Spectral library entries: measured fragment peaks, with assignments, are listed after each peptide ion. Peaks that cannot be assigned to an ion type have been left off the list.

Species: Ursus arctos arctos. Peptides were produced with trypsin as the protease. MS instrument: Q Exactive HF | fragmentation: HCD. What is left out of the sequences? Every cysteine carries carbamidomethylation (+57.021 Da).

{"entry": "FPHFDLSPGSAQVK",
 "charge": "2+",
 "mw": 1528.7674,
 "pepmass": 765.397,
 "mzs": [110.072, 120.081, 129.102, 130.086, 147.113, 200.103, 217.133, 235.121, 246.181, 257.141, 285.134, 364.176, 382.192, 386.205, 400.159, 441.207, 445.275, 513.244, 540.276, 643.330, 686.384, 691.860, 756.386, 757.368, 773.417, 826.392, 844.399, 886.504, 1001.527, 1148.595, 1285.643],
 "intensities": [88, 53, 48, 25, 46, 13, 16, 39, 24, 37, 46, 19, 24, 13, 20, 19, 11, 14, 11, 100, 88, 22, 15, 13, 44, 10, 15, 29, 64, 62, 26],
 "ann": ["H immonium", "F immonium", "y(1)-H2O", "y(1)-NH3", "y(1)", "internal AQ", "a(2)", "internal PH", "y(2)", "internal HF-CO", "internal HF", "b(3)-H2O", "b(3)", "internal SAQV", "internal HFD", "internal PGSAQ", "y(4)", "internal HFDL", "internal PGSAQV", "y(12)^2", "y(7)", "y(13)^2", "precursor-H2O^2", "b(6)", "y(8)", "b(7)-H2O", "b(7)", "y(9)", "y(10)", "y(11)", "y(12)"]}
Confidence in the match: probable, 90%

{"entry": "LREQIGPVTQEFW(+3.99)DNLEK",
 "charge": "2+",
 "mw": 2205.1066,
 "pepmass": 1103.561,
 "mzs": [228.136, 253.165, 258.144, 270.193, 276.156, 359.154, 389.239, 399.234, 486.258, 503.283, 527.294, 612.385, 618.309, 640.378, 697.400, 791.355, 808.384, 852.426, 865.526, 893.521, 900.926, 909.453, 938.431, 955.452, 965.985, 994.571, 1030.512, 1084.495, 1094.565, 1095.053, 1122.627, 1195.520, 1212.549, 1223.674, 1251.670, 1313.597, 1370.747, 1398.737, 1509.726, 1566.747, 1588.812, 1679.836, 1703.841, 1817.884, 1902.977, 1930.972, 2060.016],
 "intensities": [10, 20, 37, 13, 33, 7, 29, 15, 11, 77, 33, 36, 29, 71, 49, 18, 26, 8, 39, 84, 8, 9, 7, 31, 18, 37, 15, 18, 44, 64, 45, 9, 8, 19, 80, 28, 20, 54, 16, 37, 35, 8, 100, 30, 25, 26, 18],
 "ann": ["internal NL", "b(2)-NH3", "y(2)-H2O", "b(2)", "y(2)", "internal TQE", "y(3)", "b(3)", "y(4)-NH3", "y(4)", "b(4)", "a(5)", "y(5)", "b(5)", "b(6)", "y(6)-NH3", "y(6)", "b(14)^2", "a(8)", "b(8)", "b(15)-NH3^2", "b(15)^2", "y(7)-NH3", "y(7)", "b(16)^2", "b(9)", "b(17)^2", "y(8)", "precursor-H2O^2", "precursor-NH3^2", "b(10)", "y(9)-NH3", "y(9)", "a(11)", "b(11)", "y(10)", "a(12)", "b(12)", "y(12)", "y(13)", "b(13)", "y(14)", "b(14)", "b(15)", "a(16)", "b(16)", "b(17)"]}
Confidence in the match: probable, 90%